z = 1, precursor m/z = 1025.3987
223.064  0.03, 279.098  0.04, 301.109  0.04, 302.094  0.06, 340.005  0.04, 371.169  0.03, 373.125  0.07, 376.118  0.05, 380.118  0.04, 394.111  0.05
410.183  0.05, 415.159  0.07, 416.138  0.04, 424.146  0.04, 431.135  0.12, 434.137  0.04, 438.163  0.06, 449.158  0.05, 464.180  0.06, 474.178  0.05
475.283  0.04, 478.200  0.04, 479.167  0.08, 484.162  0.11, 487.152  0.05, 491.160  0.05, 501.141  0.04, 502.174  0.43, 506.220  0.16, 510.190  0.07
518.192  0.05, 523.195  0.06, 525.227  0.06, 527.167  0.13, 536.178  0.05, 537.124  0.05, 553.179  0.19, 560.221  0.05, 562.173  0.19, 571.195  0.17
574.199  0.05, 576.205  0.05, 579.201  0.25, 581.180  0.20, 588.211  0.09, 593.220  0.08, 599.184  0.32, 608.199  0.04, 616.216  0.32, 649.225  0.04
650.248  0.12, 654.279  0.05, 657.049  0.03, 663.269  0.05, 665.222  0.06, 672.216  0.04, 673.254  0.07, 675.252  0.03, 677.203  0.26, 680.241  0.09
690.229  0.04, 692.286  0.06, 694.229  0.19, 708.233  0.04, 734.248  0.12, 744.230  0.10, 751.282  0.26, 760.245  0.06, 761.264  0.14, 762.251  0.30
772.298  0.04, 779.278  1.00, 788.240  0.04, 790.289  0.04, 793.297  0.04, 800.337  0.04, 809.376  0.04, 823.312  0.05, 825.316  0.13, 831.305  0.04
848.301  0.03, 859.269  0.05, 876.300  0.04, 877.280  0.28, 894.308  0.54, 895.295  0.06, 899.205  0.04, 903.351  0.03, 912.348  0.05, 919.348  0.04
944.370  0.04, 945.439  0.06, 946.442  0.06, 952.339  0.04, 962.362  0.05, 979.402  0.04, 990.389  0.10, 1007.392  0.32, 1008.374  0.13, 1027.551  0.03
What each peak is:
y3 +YDI	410.183
y7	825.316
b4	373.125
b5 +E	502.174
b6 +N	616.216
b7 +Y	779.278
b8 +D	894.308
y4-18	506.220
y6-18	692.286
b5-18	484.162
b6-17	599.184
b7-18	761.264
b7-17	762.251
b8-18	876.300
b8-17	877.280
a5	474.178
a7	751.282
precursor-18	1007.392
precursor-17	1008.374
internal YD	279.098
internal GEN	301.109
internal EDG	302.094
internal DGEN	416.138
internal EDGE	431.135
internal GENY	464.180
Peptide candidates:
- AEDGENYDI: 99%
Modified residues: none; Formula: C42H60N10O20; Theoretical neutral mass: 1024.3985 Da; Mass error: -6.9 ppm; Matched intensity: 50%; Protein match: Tubulin-specific chaperone A (TBCA, O75347); Position in protein: 42-50; Neutral mass: 1024.391 Da; Order not shown by the fragments: A1-E2, D3-G4

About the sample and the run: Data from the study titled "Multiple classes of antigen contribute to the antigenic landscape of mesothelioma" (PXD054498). Sampled organism(s): Homo sapiens. The sample: material: pleural effusion cells; clinical group: epithelioid malignant pleural mesothelioma; extract: HLA class I peptides (W6/32 immunoprecipitation). The peptides were not produced by a protease digestion step. Data were collected on Bruker Daltonics timsTOF series.